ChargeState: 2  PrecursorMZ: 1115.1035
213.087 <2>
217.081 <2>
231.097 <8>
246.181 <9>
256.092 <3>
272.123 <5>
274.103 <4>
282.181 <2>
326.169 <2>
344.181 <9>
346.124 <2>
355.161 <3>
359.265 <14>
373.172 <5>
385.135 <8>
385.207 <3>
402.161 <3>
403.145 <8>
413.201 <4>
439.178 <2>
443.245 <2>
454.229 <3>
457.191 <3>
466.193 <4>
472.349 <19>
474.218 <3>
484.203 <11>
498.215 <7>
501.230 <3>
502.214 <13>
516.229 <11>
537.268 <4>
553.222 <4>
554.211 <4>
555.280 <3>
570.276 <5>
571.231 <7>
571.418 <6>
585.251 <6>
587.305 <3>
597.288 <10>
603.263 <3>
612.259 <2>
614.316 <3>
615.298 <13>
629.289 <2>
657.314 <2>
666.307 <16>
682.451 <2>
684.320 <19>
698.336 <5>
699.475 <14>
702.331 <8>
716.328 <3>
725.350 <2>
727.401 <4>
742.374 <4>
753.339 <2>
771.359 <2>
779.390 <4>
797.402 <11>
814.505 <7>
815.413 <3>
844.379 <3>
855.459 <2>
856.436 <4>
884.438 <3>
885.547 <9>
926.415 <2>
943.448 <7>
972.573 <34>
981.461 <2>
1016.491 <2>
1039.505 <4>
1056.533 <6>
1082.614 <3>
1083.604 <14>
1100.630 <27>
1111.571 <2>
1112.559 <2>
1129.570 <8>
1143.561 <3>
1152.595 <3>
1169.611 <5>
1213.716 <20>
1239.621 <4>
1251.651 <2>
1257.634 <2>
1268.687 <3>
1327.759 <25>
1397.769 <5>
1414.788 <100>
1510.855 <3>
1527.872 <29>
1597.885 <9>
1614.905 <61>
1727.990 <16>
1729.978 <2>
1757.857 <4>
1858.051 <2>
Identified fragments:
  246.181 y(2) +VK
  359.265 y(3) +L
  472.349 y(4) +L
  571.418 y(5) +V
  699.475 y(6) +Q
  814.505 y(7) +D
  885.547 y(8) +A
  972.573 y(9) +S
  1100.630 y(10) +Q
  1213.716 y(11) +L
  1327.759 y(12) +N
  1414.788 y(13) +S
  1527.872 y(14) +I
  1614.905 y(15) +S
  1727.990 y(16) +L
  272.123 b(3) +VGN[+0.9840]
  373.172 b(4) +T
  502.214 b(5) +E
  615.298 b(6) +L
  702.331 b(7) +S
  815.413 b(8) +I
  1016.491 b(10) +SN
  1129.570 b(11) +L
  1257.634 b(12) +Q
  1757.857 b(17)
  682.451 y(6)-NH3
  1082.614 y(10)-H2O
  1083.604 y(10)-NH3
  1397.769 y(13)-NH3
  1510.855 y(14)-NH3
  1597.885 y(15)-NH3
  355.161 b(4)-H2O
  484.203 b(5)-H2O
  597.288 b(6)-H2O
  684.320 b(7)-H2O
  797.402 b(8)-H2O
  884.438 b(9)-H2O
  1111.571 b(11)-H2O
  1239.621 b(12)-H2O
  474.218 a(5)
  587.305 a(6)
  213.087 internal-TE-H2O
  217.081 internal-N[+0.9840]T
  231.097 internal-TE
  256.092 internal-GN[+0.9840]T-H2O
  274.103 internal-GN[+0.9840]T
  326.169 internal-TEL-H2O
  344.181 internal-TEL
  346.124 internal-N[+0.9840]TE
  402.161 internal-QSAD
  403.145 internal-GN[+0.9840]TE
Hits:
1. VGN[+0.9840]TELSISNLQSADQVLLVK, probability 95%
PTMs: deamidation on N3
Molecular formula: C96H165N25O35
Calculated mass: 2228.1900 Da
Error: +1.1 ppm
Share of listed intensity explained: 76%
Backbone bonds with an ion: 17 of 20
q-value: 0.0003
Protein's organism: Flavobacterium johnsoniae

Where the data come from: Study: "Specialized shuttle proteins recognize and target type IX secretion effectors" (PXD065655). Material from Flavobacterium johnsoniae was analysed. Experimental condition: strain: CJ1827 (streptomycin-resistant derivative of ATCC 17061); material: cell lysate; medium: Casitone Yeast Extract (CYE); extract: anti-GFP co-immunoprecipitation after DSSO cross-linking. enzyme=trypsin. Recorded on Q Exactive Plus. Fragment m/z values are singly charged equivalents where a charge could be assigned, and as recorded otherwise.